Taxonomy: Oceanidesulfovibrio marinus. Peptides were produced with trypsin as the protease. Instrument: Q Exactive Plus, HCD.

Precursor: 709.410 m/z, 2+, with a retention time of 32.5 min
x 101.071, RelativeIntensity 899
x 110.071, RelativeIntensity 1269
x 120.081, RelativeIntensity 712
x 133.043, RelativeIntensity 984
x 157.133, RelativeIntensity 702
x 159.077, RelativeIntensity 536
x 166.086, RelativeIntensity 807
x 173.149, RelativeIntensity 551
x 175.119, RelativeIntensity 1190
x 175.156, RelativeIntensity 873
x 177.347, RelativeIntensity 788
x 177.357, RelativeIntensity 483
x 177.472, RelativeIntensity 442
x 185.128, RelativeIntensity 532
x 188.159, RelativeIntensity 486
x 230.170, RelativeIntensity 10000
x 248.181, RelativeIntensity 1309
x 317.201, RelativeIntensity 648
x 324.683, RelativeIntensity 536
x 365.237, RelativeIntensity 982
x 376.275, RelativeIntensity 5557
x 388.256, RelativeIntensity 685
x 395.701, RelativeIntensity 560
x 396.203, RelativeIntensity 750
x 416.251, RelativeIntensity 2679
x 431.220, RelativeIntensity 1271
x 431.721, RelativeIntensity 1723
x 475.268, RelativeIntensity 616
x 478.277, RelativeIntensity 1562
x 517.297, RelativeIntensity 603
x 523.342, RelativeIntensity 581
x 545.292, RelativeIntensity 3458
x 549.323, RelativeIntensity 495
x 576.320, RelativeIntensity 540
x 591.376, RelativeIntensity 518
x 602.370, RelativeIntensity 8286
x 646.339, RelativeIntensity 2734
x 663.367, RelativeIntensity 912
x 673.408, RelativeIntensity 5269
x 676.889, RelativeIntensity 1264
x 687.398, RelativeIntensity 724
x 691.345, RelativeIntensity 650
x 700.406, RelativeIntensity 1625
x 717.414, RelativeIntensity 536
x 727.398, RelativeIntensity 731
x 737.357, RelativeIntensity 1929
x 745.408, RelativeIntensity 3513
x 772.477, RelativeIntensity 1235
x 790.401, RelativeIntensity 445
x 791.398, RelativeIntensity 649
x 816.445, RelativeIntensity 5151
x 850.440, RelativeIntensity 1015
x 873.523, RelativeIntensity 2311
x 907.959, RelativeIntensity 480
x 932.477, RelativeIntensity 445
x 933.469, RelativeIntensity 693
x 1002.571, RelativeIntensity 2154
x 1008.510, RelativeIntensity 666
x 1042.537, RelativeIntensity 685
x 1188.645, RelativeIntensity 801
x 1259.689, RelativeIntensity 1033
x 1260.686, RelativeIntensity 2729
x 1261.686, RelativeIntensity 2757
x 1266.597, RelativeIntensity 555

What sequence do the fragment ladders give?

The precursor at m/z 709.410, charge 2+, has a neutral mass of 1416.805 Da.

Take water plus a proton (19.018) as the start and read the y series from the C-terminus:
y1 376.275: +357.257 = K(+229.16)
y3 602.370: +226.095 = a mass that would fit E + P
y4 673.408: +71.038 = A
y5 772.477: +99.069 = V
y6 873.523: +101.046 = T
y7 1002.571: +129.048 = E
From: last y ion; to: whole peptide (MH+); difference: 415.24 = W with the terminal +229.16

b series, read from the N-terminus, starting from a proton (1.007):
b1 416.251: +415.244 = W with the terminal +229.16
b2 545.292: +129.041 = E
b3 646.339: +101.047 = T
b4 745.408: +99.069 = V
b5 816.445: +71.037 = A
b7 1042.537: +226.092 = a mass that would fit E + P
Gap from the last b ion to MH+ - H2O: 357.27 = K(+229.16)

Result: [TMT6plex]-WETVA(226.092 Da)K[TMT6plex], incomplete where a mass is shown.

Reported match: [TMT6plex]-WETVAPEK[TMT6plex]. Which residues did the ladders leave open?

226.092 Da is PE, whose residues add up to 226.095.
Total: 1416.802 Da calculated, 1416.805 Da from the precursor.

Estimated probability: 0.99
Annotated peaks:
m/z 230.170: tag ion
m/z 376.275: y1
m/z 388.256: a1
m/z 416.251: b1
m/z 517.297: a2
m/z 545.292: b2
m/z 602.370: y3
m/z 646.339: b3
m/z 673.408: y4
m/z 700.406: p-H2O^2+
m/z 717.414: a4
m/z 727.398: b4-H2O
m/z 745.408: b4
m/z 772.477: y5
m/z 816.445: b5
m/z 873.523: y6
m/z 1002.571: y7
m/z 1042.537: b7
Probably co-isolated: [TMT6plex]-LAQYGVEESAIGSDGFVR (3+, m/z 709.70): y1 175.119, y4 478.277, y7 737.357, y8 850.440, y10 1008.510, y12 1266.597